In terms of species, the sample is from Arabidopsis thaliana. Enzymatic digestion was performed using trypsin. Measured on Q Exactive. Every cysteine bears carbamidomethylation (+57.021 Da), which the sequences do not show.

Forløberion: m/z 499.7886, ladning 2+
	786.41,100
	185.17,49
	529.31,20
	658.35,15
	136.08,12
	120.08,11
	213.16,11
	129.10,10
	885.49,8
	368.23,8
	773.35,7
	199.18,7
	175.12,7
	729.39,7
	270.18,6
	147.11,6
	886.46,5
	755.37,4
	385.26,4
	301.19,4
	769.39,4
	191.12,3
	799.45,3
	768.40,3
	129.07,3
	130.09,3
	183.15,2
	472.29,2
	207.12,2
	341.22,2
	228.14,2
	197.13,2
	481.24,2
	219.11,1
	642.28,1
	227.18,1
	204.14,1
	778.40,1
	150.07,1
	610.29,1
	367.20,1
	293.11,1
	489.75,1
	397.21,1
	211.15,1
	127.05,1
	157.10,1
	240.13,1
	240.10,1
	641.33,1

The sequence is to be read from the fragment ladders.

The neutral mass of the precursor (m/z 499.7886, 2+) is 997.563 Da.

Series: y; read from: C-terminus; start: water plus a proton (19.018):
y1 175.12: +156.10 = R
y3 385.26: +210.14 = a gap consistent with L/I + P
y4 472.29: +87.03 = S
y5 529.31: +57.02 = G
y6 658.35: +129.04 = E
y7 729.39: +71.04 = A
y8 786.41: +57.02 = G
y9 885.49: +99.08 = V
Intact peptide (MH+) less the final y ion: 113.08 = L/I

b series, read from the N-terminus, starting from a proton (1.007):
b2 213.16: +212.15 = a gap consistent with L/I + V
b3 270.18: +57.02 = G
b4 341.22: +71.04 = A

These singly charged ions give only part of the sequence: LVGAEGS[gap 210.14]R. Any L could be I.

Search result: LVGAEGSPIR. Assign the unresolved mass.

210.14 Da is PI, whose residues add up to 210.137.
The peptide's calculated mass is 997.556 Da.

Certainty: 0.99
Peak assignments: 175.12 is y1, 385.26 is y3, 472.29 is y4, 529.31 is y5, 658.35 is y6, 729.39 is y7, 786.41 is y8, 885.49 is y9, 213.16 is b2, 270.18 is b3, 341.22 is b4, 368.23 is y3-17, 641.33 is y6-17, 768.40 is y8-18, 769.39 is y8-17, 185.17 is a2, 129.07 is int. GA, 129.10 is int. VG-28, 157.10 is int. VG, 183.15 is int. PI-28, 211.15 is int. PI, 228.14 is int. VGA